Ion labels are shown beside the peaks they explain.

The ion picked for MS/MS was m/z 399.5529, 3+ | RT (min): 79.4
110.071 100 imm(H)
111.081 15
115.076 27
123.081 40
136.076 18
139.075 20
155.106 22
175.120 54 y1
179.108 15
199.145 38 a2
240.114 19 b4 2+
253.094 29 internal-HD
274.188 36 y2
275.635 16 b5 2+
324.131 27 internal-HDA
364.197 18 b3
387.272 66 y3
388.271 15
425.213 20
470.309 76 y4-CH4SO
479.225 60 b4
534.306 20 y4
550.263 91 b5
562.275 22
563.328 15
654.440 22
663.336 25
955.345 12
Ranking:
* [Delta:H(2)C(2)]-SLHDAIM[Oxidation]IVR | fairly confident
Monoisotopic mass: 1195.6383 Da; Backbone bonds with an ion: 7 of 9; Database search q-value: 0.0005; Protein match: T-complex protein 1 subunit eta (Cct7, P80313); Organism: Mus musculus

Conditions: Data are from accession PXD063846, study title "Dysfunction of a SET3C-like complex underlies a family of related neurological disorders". The biological material was derived from Mus musculus. Experimental condition: strain: Flp-In T-REx 293; material: cells; genotype: TBLR1 knockout; treatment: bait: wild-type TBLR1-mCherry. Protease: trypsin. Fragmentation type: HCD.